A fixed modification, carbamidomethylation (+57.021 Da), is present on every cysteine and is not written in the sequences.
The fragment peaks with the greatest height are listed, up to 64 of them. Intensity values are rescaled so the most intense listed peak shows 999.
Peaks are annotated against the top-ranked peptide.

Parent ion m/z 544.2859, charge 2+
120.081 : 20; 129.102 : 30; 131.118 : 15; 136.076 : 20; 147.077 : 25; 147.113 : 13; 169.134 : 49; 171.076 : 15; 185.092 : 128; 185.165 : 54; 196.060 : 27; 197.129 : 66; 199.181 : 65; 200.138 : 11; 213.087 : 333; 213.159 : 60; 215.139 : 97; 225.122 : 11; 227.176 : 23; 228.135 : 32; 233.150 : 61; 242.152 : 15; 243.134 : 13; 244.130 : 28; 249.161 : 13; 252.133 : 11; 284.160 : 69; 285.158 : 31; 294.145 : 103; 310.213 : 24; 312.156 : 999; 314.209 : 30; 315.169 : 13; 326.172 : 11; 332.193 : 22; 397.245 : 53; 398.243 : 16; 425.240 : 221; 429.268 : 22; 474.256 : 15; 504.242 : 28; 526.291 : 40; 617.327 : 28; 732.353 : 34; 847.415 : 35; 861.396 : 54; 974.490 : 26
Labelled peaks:
y1	147.113
y3	332.193
y5	504.242
y6	617.327
y7	732.353
y8	861.396
y9	974.490
b2	227.176
y1-H2O	129.102
y3-NH3	315.169
a2	199.181
Proposed peptide: ILEDLGDGQK
Confidence in the match: 90%
Mods: none | Chemical formula: C46H78N12O18 | Calculated mass: 1086.5557 Da | Precursor error: +1.4 ppm | Residues the ladder does not order: G6-D7, G8-Q9

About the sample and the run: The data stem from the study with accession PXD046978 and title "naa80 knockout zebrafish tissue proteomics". Organism of origin: Danio rerio. The sample: material: gut; genotype: wild type. Cleaved with trypsin. Run on Orbitrap Exploris 480, fragmented with HCD.